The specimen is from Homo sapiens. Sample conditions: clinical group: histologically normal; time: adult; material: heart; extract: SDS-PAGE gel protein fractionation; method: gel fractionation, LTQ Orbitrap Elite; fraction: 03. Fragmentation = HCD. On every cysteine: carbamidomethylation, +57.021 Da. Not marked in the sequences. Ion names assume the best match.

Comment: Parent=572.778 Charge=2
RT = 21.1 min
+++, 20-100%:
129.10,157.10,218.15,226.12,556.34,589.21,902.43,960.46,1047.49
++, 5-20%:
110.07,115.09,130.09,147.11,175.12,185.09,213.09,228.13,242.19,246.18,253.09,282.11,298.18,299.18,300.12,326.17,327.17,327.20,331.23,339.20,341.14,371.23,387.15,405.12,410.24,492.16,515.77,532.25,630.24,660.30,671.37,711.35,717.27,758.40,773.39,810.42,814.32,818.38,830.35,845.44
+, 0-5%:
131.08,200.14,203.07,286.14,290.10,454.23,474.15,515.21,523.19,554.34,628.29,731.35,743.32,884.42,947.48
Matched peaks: y1-H2O+ at 129.10, y1-NH3+ at 130.09, y1+ at 147.11, a2+ at 157.10, b2+ at 185.09, y2-H2O+ at 200.14, SD internal at 203.07, DP internal at 213.09, y2+ at 218.15, PQ internal at 226.12, b3-H2O+ at 282.11, SDS internal at 290.10, b3+ at 300.12, y3+ at 331.23, PQI internal at 339.20, DPQ internal at 341.14, b4+ at 387.15, DSSD internal at 405.12, PQIA internal at 410.24, DPQI internal at 454.23, y5+ at 556.34, b6+ at 589.21, y6+ at 671.37, y7+ at 758.40, b8+ at 814.32, y8+ at 845.44, y9+ at 960.46, y10+ at 1047.49
Call: PSDSSDPQIAK [99%]
PTMs: none
Elemental formula: C47H77N13O20
Calculated mass: 1143.5408 Da
Organism: Homo sapiens
Order not shown by the fragments: P7-Q8